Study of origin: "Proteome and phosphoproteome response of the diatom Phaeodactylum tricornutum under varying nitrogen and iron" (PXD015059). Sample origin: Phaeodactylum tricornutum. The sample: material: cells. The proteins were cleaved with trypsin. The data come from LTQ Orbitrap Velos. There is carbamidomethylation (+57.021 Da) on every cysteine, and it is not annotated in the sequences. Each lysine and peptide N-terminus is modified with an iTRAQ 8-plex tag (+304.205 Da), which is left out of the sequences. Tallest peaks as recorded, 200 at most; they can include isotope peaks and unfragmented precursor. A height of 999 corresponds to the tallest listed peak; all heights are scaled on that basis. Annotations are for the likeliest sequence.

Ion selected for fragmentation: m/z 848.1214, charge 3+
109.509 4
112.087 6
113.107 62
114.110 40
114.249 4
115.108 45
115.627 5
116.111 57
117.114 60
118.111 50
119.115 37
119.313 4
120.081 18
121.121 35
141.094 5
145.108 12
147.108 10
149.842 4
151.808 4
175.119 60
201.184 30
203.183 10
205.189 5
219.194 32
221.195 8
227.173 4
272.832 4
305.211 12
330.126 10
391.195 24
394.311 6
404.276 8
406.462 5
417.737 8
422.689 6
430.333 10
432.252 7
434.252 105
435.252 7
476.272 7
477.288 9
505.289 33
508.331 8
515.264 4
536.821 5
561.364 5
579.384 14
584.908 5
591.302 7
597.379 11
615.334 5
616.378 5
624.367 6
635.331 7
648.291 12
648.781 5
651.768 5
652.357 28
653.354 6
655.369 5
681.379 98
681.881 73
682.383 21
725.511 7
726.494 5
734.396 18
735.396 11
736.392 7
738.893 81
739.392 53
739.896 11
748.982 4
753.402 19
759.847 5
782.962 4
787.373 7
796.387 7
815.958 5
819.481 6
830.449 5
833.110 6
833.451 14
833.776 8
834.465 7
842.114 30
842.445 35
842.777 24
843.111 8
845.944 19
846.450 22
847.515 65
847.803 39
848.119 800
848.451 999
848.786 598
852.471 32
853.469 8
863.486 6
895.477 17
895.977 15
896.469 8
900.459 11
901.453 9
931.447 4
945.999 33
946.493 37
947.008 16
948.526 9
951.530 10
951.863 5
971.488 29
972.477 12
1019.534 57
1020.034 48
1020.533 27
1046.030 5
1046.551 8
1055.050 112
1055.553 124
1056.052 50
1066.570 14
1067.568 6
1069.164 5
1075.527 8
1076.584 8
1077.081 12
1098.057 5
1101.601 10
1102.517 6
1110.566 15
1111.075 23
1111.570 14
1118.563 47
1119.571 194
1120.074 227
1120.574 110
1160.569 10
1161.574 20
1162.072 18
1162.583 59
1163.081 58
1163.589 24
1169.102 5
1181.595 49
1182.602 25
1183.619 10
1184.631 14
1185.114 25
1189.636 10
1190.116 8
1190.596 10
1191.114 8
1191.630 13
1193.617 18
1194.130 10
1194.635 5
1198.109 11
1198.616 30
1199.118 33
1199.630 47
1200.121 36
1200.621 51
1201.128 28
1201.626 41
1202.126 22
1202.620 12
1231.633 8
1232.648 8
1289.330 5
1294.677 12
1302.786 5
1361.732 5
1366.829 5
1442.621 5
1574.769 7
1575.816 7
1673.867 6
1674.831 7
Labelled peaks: 112.09 -> Imm-R-NH3, 113.11 -> tag reporter, 114.11 -> tag reporter, 115.11 -> tag reporter, 116.11 -> tag reporter, 117.11 -> tag reporter, 118.11 -> tag reporter, 119.12 -> tag reporter, 121.12 -> tag reporter, 175.12 -> y1, 227.17 -> int LL, 305.21 -> intact tag, 330.13 -> int VDD, 391.20 -> y3, 434.25 -> b1, 435.25 -> b1 isotope, 477.29 -> a2, 505.29 -> b2, 624.37 -> a3, 648.29 -> y5, 652.36 -> b3, 681.38 -> y11 2+, 681.88 -> y11 2+ isotope, 682.38 -> y11 2+ 2nd isotope, 738.89 -> y12 2+, 739.39 -> y12 2+ isotope, 739.90 -> y12 2+ 2nd isotope, 753.40 -> b4, 787.37 -> y6-NH3, 834.47 -> b5-H2O, 842.11 -> precursor-H2O 3+, 842.45 -> precursor-H2O 3+ isotope, 842.78 -> precursor-H2O 3+ 2nd isotope, 843.11 -> precursor-H2O 3+ 3rd isotope, 845.94 -> y14 2+, 846.45 -> y14 2+ isotope, 848.12 -> precursor 3+, 848.45 -> precursor 3+ isotope, 848.79 -> precursor 3+ 2nd isotope, 852.47 -> b5, 853.47 -> b5 isotope, 895.48 -> y15 2+, 895.98 -> y15 2+ isotope, 900.46 -> y7-NH3, 946.00 -> y16 2+, 946.49 -> y16 2+ isotope, 951.53 -> b6, 971.49 -> y8-NH3, 1019.53 -> y17 2+, 1020.03 -> y17 2+ isotope, 1020.53 -> y17 2+ 2nd isotope, 1046.03 -> y18-H2O 2+, 1046.55 -> y18-NH3 2+, 1055.05 -> y18 2+, 1055.55 -> y18 2+ isotope, 1056.05 -> y18 2+ 2nd isotope, 1066.57 -> b7, 1067.57 -> b7 isotope, 1076.58 -> b16 2+, 1077.08 -> b16 2+ isotope, 1111.08 -> b17-H2O 2+, 1111.57 -> b17-H2O 2+ isotope, 1118.56 -> y9-NH3, 1181.60 -> b8, 1182.60 -> b8 isotope, 1184.63 -> b18 2+, 1231.63 -> y10-NH3, 1294.68 -> b9, 1361.73 -> y11, 1574.77 -> y13-NH3, 1673.87 -> y14-NH3
Sequences that fit:
1) EAFTVVDDLLFALRQESER (very high, 99%)
Modifications: only the fixed ones; Molecular formula: C106[13C]7H180N29[15N]O36; Monoisotopic mass: 2541.3382 Da; Error: +1.7 ppm; Bonds covered: 12 of 18; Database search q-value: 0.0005; Organism: Phaeodactylum tricornutum; Observed mass: 2541.342 Da